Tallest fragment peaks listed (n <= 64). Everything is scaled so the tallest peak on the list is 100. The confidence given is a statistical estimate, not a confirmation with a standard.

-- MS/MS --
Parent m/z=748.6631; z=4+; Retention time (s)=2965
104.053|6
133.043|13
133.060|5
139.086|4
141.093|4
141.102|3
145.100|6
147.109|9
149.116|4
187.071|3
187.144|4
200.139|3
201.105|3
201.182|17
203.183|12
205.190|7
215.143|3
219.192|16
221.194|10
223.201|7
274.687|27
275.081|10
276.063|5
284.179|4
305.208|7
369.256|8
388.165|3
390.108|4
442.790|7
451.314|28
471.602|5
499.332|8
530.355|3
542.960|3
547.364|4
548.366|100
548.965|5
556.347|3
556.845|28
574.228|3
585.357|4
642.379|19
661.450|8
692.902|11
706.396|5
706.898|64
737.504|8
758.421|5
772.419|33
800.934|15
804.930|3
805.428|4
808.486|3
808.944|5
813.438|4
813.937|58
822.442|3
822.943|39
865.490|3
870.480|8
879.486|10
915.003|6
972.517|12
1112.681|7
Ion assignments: y2 at 548.366, b7 2+ at 706.898, b9-H2O 2+ at 813.937, b9 2+ at 822.943, b8 2+ at 772.419, b4 2+ at 556.845, y1 at 451.314, y2 2+ at 274.687, b6 2+ at 642.379, imm C(cam) at 133.043, b12 2+ at 972.517, b10 2+ at 879.486, int C(cam)N at 275.081, b1 2+ at 369.256, y3 at 661.450, b1 at 737.504, b3 2+ at 499.332, b10-H2O 2+ at 870.480, b4 at 1112.681, tag ion at 305.208, b2 2+ at 442.790, b11 2+ at 915.003, imm M at 104.053, int DC(cam) at 276.063, int DC(cam)N at 390.108, b5 2+ at 585.357, y2-H2O at 530.355, int AD at 187.071, int C(cam)NL at 388.165
Candidate: (itraq8)-K(itraq8)FLDGNEMTLADC(cam)NLLPK(itraq8) (very strong)
Molecular formula: C111[13C]21H219N32[15N]3O38S2
Monoisotopic mass: 2990.6337 Da
Error: -3.5 ppm
Matched intensity: 73%
Backbone bonds with an ion: 15 of 17

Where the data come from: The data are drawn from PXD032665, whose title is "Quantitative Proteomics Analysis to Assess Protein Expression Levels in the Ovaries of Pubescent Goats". Organism(s): Capra hircus. The sample: strain: Anhui white goat; material: ovary; itraq mix: prepubertal and pubertal ovaries. Enzyme used for proteolysis: trypsin. Spectra were acquired on Q Exactive HF.